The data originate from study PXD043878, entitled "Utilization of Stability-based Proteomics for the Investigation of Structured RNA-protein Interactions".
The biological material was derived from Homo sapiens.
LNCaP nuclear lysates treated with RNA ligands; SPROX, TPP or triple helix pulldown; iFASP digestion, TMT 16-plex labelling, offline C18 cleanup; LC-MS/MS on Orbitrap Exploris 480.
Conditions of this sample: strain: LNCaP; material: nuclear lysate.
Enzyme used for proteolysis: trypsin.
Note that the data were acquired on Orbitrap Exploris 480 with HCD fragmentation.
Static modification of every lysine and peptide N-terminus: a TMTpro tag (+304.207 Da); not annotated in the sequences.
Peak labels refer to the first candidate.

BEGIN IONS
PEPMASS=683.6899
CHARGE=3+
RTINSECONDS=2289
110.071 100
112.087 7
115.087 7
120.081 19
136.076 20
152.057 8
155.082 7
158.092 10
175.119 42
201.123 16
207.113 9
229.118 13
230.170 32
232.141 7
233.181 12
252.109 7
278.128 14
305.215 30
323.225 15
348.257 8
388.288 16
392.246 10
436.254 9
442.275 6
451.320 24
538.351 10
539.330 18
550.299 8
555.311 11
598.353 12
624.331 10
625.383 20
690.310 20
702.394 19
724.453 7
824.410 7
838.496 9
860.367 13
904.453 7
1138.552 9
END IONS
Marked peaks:
mz,ion
451.320,y1 +K
538.351,y2 +S
625.383,y3 +S
724.453,y4 +V
838.496,y5 +N
392.246,b1 +S
555.311,b2 +Y
690.310,b3 +C(diox)
110.071,Imm-H
136.076,Imm-Y
305.215,tag ion
Possible sequences: {"SYC(diox)AEIAHNVSSK": "strong, 90%"}
Monoisotopic mass: 2048.0494 Da; Precursor error: -0.7 ppm; Intensity explained: 41%; Bond coverage: 8 of 12; Source protein: Large ribosomal subunit protein eL32 (RPL32, P62910); Taxon: Homo sapiens; Measured neutral mass: 2048.048 Da; Order not fixed by the main ion series: A4-H8